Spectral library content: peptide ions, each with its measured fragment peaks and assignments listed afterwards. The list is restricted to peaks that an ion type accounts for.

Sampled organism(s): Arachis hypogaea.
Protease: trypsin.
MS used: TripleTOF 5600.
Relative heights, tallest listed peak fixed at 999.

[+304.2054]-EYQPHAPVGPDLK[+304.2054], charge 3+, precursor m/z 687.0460
110.073	258	imm. H
136.078	386	imm. Y
254.150	179	PVG internal
305.214	412	tag ion
406.256	134	a1
434.247	467	b1
451.320	542	y1
564.291	134	b7^2
564.396	168	y2
597.329	443	b2
697.385	160	a3
725.372	999	b3
822.425	155	b4
833.489	154	y5
931.485	389	a5
959.491	450	b5
1029.643	397	y7
1030.522	230	b6
Certainty: 99%

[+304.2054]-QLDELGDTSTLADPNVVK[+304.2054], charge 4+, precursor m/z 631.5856
189.088	65	TS internal
286.139	67	LGD internal
305.213	119	tag ion
433.267	424	b1
451.315	999	y1
546.358	134	b2
550.382	543	y2
649.450	82	y3
661.393	255	b3
763.488	77	y4
790.425	741	b4
860.559	111	y5
903.508	109	b5
960.529	114	b6
1075.554	102	b7
1176.601	106	b8
Certainty: 99%

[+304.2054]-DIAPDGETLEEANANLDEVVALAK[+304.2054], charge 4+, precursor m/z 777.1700
185.129	49	IA internal
186.088	82	AN internal
213.087	100	PD internal
215.139	52	TL internal
228.135	49	NL internal
229.119	66	LD internal
243.135	46	LE internal
270.107	74	PDG internal
305.210	58	tag ion
371.165	43	ANAN internal
399.147	73	PDGE internal
420.236	503	b1
451.316	563	y1
505.324	58	a2
522.351	423	y2
533.323	371	b2
576.361	49	a3
604.357	999	b3
635.440	204	y3
706.479	242	y4
805.551	94	y5
816.446	151	b5
1002.504	110	b7
1085.542	58	b8-H2O
1103.547	242	b8
1198.617	57	b9-H2O
1216.631	43	b9
1730.826	58	b14
Certainty: 99%